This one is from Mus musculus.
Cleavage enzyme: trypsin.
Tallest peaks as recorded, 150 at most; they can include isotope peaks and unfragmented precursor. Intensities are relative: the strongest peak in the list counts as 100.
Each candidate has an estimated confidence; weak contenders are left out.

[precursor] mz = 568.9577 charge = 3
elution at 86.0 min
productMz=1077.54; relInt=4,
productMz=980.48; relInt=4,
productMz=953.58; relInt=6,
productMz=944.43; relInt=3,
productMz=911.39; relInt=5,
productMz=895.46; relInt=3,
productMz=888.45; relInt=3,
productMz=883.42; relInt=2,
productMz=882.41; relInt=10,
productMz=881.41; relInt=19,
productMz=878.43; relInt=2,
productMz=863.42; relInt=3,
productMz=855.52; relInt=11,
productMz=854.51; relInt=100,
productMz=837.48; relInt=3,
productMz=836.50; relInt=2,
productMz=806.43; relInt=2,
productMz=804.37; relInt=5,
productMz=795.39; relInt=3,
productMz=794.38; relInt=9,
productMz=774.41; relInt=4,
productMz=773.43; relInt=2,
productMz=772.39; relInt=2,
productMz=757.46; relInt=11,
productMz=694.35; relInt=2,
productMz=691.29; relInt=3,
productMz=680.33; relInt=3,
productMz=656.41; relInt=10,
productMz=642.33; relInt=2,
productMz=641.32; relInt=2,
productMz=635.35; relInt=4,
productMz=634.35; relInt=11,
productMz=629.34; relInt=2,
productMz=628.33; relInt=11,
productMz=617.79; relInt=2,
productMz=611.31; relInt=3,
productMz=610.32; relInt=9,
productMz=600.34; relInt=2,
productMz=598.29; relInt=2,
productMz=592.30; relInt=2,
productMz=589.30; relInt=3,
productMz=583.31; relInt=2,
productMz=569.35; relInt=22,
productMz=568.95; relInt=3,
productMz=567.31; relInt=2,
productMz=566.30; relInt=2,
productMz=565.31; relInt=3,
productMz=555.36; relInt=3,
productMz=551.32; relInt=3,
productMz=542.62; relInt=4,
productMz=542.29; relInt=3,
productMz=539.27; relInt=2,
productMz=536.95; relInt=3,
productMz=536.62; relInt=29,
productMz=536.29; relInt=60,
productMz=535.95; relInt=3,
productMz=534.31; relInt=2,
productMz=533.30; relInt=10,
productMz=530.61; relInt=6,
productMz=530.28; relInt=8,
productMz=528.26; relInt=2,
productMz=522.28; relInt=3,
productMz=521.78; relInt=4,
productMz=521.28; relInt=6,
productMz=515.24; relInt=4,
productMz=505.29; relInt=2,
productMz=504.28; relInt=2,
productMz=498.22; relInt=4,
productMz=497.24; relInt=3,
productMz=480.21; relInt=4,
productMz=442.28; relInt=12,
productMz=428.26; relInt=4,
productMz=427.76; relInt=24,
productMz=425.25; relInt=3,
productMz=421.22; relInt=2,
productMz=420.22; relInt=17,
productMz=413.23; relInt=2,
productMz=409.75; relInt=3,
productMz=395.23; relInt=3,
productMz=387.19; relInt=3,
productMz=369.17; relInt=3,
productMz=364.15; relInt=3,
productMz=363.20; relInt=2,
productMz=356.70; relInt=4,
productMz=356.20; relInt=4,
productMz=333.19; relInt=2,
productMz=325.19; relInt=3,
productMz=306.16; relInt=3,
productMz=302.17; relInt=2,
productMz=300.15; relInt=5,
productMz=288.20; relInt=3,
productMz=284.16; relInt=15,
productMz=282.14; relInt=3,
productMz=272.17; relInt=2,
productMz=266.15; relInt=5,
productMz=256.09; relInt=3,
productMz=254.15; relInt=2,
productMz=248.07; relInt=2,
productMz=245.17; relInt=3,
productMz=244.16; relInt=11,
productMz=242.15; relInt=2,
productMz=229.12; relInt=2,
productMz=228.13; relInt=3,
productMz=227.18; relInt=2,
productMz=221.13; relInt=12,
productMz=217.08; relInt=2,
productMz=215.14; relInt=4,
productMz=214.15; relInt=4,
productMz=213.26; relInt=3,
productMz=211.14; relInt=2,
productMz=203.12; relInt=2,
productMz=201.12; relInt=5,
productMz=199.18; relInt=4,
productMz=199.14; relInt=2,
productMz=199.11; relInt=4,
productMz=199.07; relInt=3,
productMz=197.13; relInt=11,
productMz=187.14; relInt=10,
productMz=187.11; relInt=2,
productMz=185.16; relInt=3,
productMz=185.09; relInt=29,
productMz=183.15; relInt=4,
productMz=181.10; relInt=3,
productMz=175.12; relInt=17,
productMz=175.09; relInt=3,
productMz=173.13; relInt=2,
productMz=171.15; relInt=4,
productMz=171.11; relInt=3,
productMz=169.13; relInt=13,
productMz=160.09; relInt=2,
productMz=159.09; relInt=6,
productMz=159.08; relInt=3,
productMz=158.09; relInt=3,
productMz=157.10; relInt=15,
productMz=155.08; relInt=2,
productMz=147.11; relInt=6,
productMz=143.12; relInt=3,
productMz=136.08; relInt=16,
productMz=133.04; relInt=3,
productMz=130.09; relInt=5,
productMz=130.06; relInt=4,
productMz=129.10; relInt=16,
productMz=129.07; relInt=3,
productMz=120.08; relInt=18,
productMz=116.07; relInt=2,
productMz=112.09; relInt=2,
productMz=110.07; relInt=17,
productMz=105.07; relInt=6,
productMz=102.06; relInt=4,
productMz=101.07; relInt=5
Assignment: QIGDTLPVSC[Carbamidomethyl]TISASR
P(correct): 99%
Other candidates: none
Modified residues: carbamidomethylation on C10
Elemental formula: C70H121N21O26S
Calculated monoisotopic mass: 1703.8512 Da
Explained intensity: 18%
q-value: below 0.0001
Organism: Mus musculus
Neutral mass: 1703.851 Da
Order not shown by the fragments: Q1-I2, G3-T5, A14-S15
Fragment matches: 101.07: a1; 112.09: imm. R-NH3; 133.04: imm. C(cam); 158.09: y1-NH3; 175.12: y1; 214.15: a2; 242.15: b2; 282.14: b3-NH3; 333.19: y3; 420.22: y4; 421.22: y4 iso1; 497.24: b5-H2O; 498.22: b5-NH3; 515.24: b5; 533.30: y5; 534.31: y5 iso1; 539.27: y10++; 600.34: a6; 610.32: b6-H2O; 628.33: b6; 634.35: y6; 635.35: y6 iso1; 794.38: y7; 795.39: y7 iso1; 806.43: b8-H2O; 881.41: y8; 882.41: y8 iso1; 883.42: y8 iso2; 980.48: y9; 1077.54: y10
Probable second peptide in the scan: SPVPTTLPGLR/2 at m/z 569.33, with 185.09: b2; 284.16: b3; 288.20: y2; 442.28: y4; 555.36: y5; 757.46: y7; 854.51: y8; 953.58: y9